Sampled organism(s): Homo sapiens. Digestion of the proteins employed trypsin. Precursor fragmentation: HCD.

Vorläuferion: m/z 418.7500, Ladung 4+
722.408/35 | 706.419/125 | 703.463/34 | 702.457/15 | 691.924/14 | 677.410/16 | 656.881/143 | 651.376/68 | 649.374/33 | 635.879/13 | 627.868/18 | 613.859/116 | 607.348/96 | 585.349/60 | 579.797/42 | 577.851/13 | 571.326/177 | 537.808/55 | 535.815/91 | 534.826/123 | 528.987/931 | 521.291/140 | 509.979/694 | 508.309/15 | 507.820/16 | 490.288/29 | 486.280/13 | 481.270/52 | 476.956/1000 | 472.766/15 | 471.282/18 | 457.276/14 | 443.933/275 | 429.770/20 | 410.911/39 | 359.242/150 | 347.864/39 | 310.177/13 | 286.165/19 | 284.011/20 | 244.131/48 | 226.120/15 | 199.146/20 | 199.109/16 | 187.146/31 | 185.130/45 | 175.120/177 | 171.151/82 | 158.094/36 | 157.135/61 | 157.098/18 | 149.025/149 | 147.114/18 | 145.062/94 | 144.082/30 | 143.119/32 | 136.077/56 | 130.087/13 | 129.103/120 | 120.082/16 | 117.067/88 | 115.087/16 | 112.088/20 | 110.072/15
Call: SGVVVRLYARPDAIR
Reliability: very high
Runners-up: none
Elemental formula: C74H126N24O20
Peak labels: 112.088 -> immonium R-NH3, 117.067 -> a2, 129.103 -> int(GV-CO), 136.077 -> immonium Y, 145.062 -> b2, 157.098 -> int(GV), 157.135 -> int(AI-CO), 158.094 -> y1-NH3, 171.151 -> int(VV-CO), 175.120 -> y1, 185.130 -> int(AI), 199.146 -> int(VV), 226.120 -> b3-H2O, 244.131 -> b3, 286.165 -> y5++, 359.242 -> y3, 410.911 -> y10+++, 443.933 -> y11+++, 476.956 -> y12+++, 481.270 -> y8++, 509.979 -> y13+++, 528.987 -> y14+++, 537.808 -> y9++, 571.326 -> y5, 607.348 -> y10-NH3++, 656.881 -> y11-NH3++, 706.419 -> y12-NH3++